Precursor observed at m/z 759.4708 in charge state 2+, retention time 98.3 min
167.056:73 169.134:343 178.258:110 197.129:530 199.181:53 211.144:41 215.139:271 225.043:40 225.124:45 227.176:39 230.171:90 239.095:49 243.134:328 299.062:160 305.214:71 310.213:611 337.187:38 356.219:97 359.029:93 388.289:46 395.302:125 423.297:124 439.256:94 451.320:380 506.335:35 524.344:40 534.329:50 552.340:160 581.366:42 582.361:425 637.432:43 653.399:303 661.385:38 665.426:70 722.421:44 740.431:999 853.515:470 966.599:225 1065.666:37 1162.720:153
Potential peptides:
1. ELLPVLISAMK[TMTpro], very strong, 99%
Molecular formula: C64[13C]7H125N13[15N]2O18S
Calculated mass: 1516.9223 Da
Precursor mass error: +3.1 ppm
Explained intensity: 86%
Backbone bonds with an ion: 9 of 10
Protein match: Vinculin (Vcl, Q64727)
Protein's organism: Mus musculus
Neutral mass: 1516.927 Da
Order not fixed by the main ion series: E1-L2
Marked peaks: 451.320 is y1 | 582.361 is y2 | 653.399 is y3 | 740.431 is y4 | 853.515 is y5 | 966.599 is y6 | 1065.666 is y7 | 1162.720 is y8 | 243.134 is b2 | 356.219 is b3 | 552.340 is b5 | 665.426 is b6 | 722.421 is y4-H2O | 225.124 is b2-H2O | 534.329 is b5-H2O | 215.139 is a2 | 524.344 is a5 | 637.432 is a6 | 169.134 is internal-PV-CO | 197.129 is internal-PV | 199.181 is internal-LL-CO | 211.144 is internal-LP | 227.176 is internal-LL | 310.213 is internal-LPV | 423.297 is internal-LLPV | 581.366 is internal-PVLISA | 305.214 is whole tag

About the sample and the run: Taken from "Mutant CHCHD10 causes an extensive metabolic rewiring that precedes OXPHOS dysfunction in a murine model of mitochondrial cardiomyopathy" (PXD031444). The sample was prepared from Mus musculus. Conditions of this sample: material: heart. Digestion enzyme: trypsin. For these measurements the instrument was Orbitrap Fusion Lumos and fragmentation was done by HCD.